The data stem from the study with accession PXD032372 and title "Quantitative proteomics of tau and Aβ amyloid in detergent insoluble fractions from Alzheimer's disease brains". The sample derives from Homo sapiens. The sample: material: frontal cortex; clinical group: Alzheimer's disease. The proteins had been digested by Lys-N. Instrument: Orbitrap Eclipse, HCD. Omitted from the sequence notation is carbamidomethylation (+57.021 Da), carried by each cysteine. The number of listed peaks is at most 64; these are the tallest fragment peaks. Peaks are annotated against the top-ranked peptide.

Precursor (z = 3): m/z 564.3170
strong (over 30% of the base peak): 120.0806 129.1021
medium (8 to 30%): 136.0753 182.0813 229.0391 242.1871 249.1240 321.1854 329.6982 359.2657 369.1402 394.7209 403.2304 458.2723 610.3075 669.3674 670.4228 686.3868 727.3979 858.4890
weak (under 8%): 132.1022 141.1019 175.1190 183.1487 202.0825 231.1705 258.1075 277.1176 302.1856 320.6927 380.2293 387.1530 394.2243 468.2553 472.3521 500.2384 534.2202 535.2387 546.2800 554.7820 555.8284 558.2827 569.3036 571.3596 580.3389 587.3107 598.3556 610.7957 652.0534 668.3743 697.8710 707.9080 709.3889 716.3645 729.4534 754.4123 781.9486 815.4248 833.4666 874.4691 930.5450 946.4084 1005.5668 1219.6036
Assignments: y1 +L (132.1022); y2 +V (231.1705); y3 +K (359.2657); y4 +I (472.3521); y6 +EQ (729.4534); y7 +E (858.4890); y8 +F (1005.5668); b5 (587.3107); b6 +V (686.3868); b7 +F (833.4666); b9(2+) +EE (546.2800); b10 +Q (1219.6036); b10(2+) (610.3075); b4-18 (468.2553); b5-18 (569.3036); b6-18 (668.3743); b6-17 (669.3674); b7-18 (815.4248); EEQ-18 internal (369.1402); EEQ internal (387.1530); EEQI internal (500.2384); FEEQ internal (534.2202); imm(F) (120.0806)
What it could be:
1. KNKDTVFEEQIKVL	high, 99%
Molecular formula: C76H127N19O24
Theoretical neutral mass: 1689.9301 Da
Error: -0.6 ppm
Explained intensity: 34%
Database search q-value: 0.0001
Precursor neutral mass: 1689.929 Da
Order not shown by the fragments: K1-T5